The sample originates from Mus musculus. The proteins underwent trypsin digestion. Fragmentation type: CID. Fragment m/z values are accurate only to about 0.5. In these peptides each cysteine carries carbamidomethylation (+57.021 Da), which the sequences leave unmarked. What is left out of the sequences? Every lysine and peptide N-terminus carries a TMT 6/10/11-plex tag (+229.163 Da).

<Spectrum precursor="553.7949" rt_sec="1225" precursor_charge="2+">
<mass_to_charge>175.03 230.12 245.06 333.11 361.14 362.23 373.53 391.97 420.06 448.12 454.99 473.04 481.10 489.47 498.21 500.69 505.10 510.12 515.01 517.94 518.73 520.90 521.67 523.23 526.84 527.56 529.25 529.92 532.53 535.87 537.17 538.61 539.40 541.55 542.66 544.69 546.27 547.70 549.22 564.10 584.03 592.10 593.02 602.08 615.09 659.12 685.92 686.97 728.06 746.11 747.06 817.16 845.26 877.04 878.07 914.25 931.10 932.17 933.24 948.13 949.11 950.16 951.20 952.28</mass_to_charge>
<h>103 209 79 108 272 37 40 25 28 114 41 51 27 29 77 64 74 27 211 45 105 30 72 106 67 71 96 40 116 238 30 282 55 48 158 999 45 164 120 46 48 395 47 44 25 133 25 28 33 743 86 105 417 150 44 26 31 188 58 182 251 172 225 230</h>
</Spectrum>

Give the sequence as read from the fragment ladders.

In neutral form, the 2+ precursor at m/z 553.7949 has a mass of 1105.575 Da.

y series, C-terminal end first, starting from the mass of water plus a proton (19.018):
y1 175.03: +156.01 = R
y? 515.01: +339.98 = a gap, not read here
y? 602.08: +87.07 = S
y? 659.12: +57.04 = G
y? 746.11: +86.99 = S
From: last y ion; to: whole peptide (MH+); difference: 360.47 = M with the terminal +229.16

b ladder (N-terminus first), start = proton (1.007):
b2 448.12: +447.11 = perhaps A + F, or A + M(+15.99), or M + S, after taking off the terminal +229.16 (order unknown)
b3 505.10: +56.98 = G
b4 592.10: +87.00 = S
b? 845.26: +253.16 = perhaps P + R (order unknown)
b? 932.17: +86.91 = S
Delta mass, final b ion to full peptide (MH+ minus water): 156.40 = R

Combined: MSGS<253.16>SR. These steps give only the mass of each gap.

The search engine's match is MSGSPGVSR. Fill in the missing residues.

253.16 Da is PGV, whose residues add up to 253.143.
Calculated mass 1105.575 Da; observed 1105.575 Da.

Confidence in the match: almost certain
Peak identities: precursor-H2O++ (544.69); y8 (746.11); b7 (845.26); b4 (592.10); y3 or b1 (361.14); y5 (515.01); b8 (932.17); y7 (659.12); b2 (448.12); a1 (333.11); y1 (175.03); y8 isotope (747.06); b3 (505.10); b8 isotope (933.24); y6-H2O (584.03); b4 isotope (593.02); a4 (564.10); y6 (602.08); a2 (420.06); b8-H2O (914.25)